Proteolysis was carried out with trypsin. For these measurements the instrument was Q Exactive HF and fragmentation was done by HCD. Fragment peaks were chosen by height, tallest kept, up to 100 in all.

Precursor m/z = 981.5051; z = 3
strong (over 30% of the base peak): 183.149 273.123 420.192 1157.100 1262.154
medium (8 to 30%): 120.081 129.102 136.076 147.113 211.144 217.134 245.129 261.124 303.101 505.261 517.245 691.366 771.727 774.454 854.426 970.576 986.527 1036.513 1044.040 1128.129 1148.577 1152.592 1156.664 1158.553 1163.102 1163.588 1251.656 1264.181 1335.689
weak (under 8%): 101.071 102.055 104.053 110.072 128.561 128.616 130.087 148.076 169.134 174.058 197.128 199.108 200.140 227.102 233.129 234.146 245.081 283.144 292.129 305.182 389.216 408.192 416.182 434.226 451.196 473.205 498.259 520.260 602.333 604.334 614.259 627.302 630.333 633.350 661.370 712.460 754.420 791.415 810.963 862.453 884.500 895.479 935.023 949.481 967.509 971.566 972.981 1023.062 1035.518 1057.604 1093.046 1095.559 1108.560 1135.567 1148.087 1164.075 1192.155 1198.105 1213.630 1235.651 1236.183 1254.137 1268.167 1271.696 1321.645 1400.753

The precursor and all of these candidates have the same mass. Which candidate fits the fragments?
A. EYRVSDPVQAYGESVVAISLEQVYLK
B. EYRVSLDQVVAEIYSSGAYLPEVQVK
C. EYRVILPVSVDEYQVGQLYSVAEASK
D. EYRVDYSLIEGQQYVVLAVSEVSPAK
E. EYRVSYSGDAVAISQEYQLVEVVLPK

C - EYRVILPVSVDEYQVGQLYSVAEASK. Count of matched b and y ions: 2 for A, 2 for B, 21 for C, 4 for D and 2 for E.

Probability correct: 0.90
Interpreted peaks: 101.071 = Imm-Q | 102.055 = a(1) | 129.102 = y(1)-H2O | 130.087 = y(1)-NH3 | 136.076 = Imm-Y | 147.113 = y(1) | 234.146 = y(2) | 305.182 = y(3) | 434.226 = y(4) | 498.259 = int. PVSVD | 505.261 = y(5) | 604.334 = y(6) | 627.302 = int. PVSVDE | 661.370 = b(5) | 691.366 = y(7) | 774.454 = b(6) | 854.426 = y(8) | 949.481 = y(9)-H2O | 967.509 = y(9) | 970.576 = b(8) | 1036.513 = y(19)(2+) | 1057.604 = b(9) | 1095.559 = y(10) | 1135.567 = y(11)-NH3 | 1152.592 = y(11) | 1156.664 = b(10) | 1198.105 = y(22)(2+) | 1251.656 = y(12) | 1271.696 = b(11) | 1400.753 = b(12)